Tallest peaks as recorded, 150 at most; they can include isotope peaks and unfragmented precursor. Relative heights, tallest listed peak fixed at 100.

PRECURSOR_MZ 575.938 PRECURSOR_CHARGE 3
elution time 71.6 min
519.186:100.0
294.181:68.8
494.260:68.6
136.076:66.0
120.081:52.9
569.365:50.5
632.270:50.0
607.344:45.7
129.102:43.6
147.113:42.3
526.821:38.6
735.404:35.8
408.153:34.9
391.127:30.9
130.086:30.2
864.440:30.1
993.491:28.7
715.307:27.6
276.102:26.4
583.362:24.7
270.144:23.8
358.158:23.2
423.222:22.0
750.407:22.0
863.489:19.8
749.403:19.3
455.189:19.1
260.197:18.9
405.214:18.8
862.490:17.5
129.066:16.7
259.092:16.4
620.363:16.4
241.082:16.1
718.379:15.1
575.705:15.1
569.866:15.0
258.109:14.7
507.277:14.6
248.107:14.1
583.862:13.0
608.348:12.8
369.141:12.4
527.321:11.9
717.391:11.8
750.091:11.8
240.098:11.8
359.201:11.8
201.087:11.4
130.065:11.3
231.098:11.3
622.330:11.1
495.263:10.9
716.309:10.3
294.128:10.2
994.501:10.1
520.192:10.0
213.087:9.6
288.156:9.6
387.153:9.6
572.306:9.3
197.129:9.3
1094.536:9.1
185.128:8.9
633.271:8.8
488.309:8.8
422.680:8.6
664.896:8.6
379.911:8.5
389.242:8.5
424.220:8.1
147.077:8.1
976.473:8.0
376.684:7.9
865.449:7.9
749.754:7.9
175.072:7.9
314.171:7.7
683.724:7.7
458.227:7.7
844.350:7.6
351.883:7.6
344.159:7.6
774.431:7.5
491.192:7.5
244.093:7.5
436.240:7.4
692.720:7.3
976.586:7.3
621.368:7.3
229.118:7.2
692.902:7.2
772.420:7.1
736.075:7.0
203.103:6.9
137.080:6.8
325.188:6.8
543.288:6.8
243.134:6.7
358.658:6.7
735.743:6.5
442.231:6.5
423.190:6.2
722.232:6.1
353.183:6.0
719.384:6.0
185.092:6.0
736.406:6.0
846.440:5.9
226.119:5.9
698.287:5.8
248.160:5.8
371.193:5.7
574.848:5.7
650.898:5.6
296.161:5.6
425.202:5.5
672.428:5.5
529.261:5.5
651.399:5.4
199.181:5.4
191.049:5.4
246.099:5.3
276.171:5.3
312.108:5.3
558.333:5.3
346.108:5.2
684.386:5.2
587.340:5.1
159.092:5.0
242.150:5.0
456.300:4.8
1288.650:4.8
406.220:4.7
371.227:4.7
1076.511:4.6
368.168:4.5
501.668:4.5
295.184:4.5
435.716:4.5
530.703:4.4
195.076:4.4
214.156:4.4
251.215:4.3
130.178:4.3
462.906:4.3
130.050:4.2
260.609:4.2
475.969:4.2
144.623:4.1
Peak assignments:
519.186,b4
294.181,y2
494.260,y4
120.081,imm(F)
632.270,b5
607.344,y5
129.102,y1-H2O
147.113,y1
735.404,y6
391.127,b3
130.086,y1-NH3
864.440,y7
993.491,y8
715.307,b6-H2O
276.102,b2
423.222,y3
455.189,b4-CH4SO
405.214,y3-H2O
259.092,internal EE
241.082,internal EE-H2O
718.379,y6-NH3
258.109,internal EQ
248.107,a2
608.348,y5 iso1
369.141,internal EEQ-H2O
717.391,y6-H2O
240.098,internal EQ-H2O
359.201,y6-H2O++
201.087,internal AE
231.098,internal TE
495.263,y4 iso1
716.309,b6-H2O iso1
994.501,y8 iso1
520.192,b4 iso1
213.087,internal TE-H2O
387.153,internal EEQ
1094.536,y9
185.128,internal IA
633.271,b5 iso1
865.449,y7 iso1
314.171,internal IAE
458.227,internal DQLT
844.350,b7-H2O
491.192,a4
244.093,internal DQ
203.103,internal TE-CO
442.231,internal EQIA
353.183,internal EQI-H2O
719.384,y6-NH3 iso1
736.406,y6 iso1
846.440,y7-H2O
371.193,internal EQI
296.161,internal IAE-H2O
276.171,y2-H2O
242.150,internal QL
406.220,y3-H2O iso1
295.184,y2 iso1
214.156,internal QL-CO
ID: [Carbamidomethyl]-M[Oxidation]ADQLTEEQIAEFK [leaning]
Neutral mass: 1724.792 Da

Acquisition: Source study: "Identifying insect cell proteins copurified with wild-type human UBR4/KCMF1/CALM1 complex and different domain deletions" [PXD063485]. Species sampled: Trichoplusia ni. The peptides come from proteins digested with trypsin. Fragmentation: HCD; instrument: Orbitrap Exploris 480.